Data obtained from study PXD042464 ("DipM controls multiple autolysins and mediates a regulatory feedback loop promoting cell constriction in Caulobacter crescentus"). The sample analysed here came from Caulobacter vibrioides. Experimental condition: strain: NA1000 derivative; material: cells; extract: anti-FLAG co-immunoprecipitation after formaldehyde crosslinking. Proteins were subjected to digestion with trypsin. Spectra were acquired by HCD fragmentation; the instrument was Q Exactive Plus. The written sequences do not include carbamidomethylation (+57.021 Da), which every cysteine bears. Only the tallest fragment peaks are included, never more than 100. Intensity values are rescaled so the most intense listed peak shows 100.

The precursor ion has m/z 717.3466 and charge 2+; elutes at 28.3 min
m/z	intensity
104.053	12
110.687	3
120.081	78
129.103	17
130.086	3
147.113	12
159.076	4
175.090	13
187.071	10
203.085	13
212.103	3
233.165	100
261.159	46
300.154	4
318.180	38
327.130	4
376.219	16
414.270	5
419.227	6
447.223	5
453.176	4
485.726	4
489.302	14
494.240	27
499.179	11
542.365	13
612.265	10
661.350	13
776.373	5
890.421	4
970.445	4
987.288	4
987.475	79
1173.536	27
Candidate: FLGEPNDGDITQK - 99%
Modifications: none | Elemental formula: C62H96N16O23 | From protein: TonB-dependent receptor (CCNA_01585, A0A0H3C7T0) | Protein's organism: Caulobacter vibrioides | Neutral mass: 1432.679 Da | Order taken from the database: F1-L2, G8-D9, T11-Q12
Fragment matches: 233.17 a2, 987.48 y9, 120.08 immonium F, 261.16 b2, 318.18 b3, 1173.54 y11, 494.24 y9^2, 129.10 y1-H2O, 376.22 y3, 489.30 y4, 661.35 y6, 147.11 y1, 499.18 internal PNDGD, 612.27 internal PNDGDI, 187.07 internal GE, 419.23 a4, 447.22 b4, 776.37 y7, 327.13 internal PND, 890.42 y8, 300.15 internal LGE, 970.45 y9-NH3, 159.08 internal GE-CO, 485.73 y9-NH3^2, 212.10 internal PN, 130.09 y1-NH3